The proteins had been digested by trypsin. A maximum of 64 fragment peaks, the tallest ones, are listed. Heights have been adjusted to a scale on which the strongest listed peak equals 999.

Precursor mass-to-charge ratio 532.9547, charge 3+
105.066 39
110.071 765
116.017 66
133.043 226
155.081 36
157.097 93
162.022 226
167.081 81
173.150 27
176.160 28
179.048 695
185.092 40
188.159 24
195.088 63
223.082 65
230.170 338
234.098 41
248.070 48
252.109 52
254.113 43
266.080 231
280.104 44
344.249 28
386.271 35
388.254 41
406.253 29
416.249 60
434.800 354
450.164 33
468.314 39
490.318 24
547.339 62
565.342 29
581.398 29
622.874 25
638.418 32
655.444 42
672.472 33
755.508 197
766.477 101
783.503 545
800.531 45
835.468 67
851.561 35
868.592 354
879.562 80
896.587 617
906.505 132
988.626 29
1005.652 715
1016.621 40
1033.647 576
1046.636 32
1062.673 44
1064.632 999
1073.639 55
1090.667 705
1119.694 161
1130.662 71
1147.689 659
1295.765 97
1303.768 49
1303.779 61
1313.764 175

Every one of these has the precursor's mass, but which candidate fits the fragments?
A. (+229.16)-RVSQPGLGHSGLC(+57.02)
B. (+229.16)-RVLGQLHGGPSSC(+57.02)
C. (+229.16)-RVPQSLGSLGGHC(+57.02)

Best fit: B

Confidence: 99%
Peaks accounted for: 110.071: immonium H, 133.043: immonium C(cam), 155.081: int. GP, 157.097: int. PS-CO, 167.081: int. PS-H2O, 179.048: y1, 185.092: int. PS, 195.088: int. HG, 230.170: cleaved tag, 248.070: y2-H2O, 252.109: int. HGG, 266.080: y2, 386.271: b1, 450.164: y4, 468.314: b2-NH3, 565.342: b9-H2O++, 581.398: b3-NH3, 622.874: b10++, 638.418: b4-NH3, 655.444: b4, 755.508: a5, 766.477: b5-NH3, 783.503: b5, 868.592: a6, 879.562: b6-NH3, 896.587: b6, 1005.652: a7, 1016.621: b7-NH3, 1033.647: b7, 1062.673: a8, 1073.639: b8-NH3, 1090.667: b8, 1119.694: a9, 1130.662: b9-NH3, 1147.689: b9, 1313.764: b11-H2O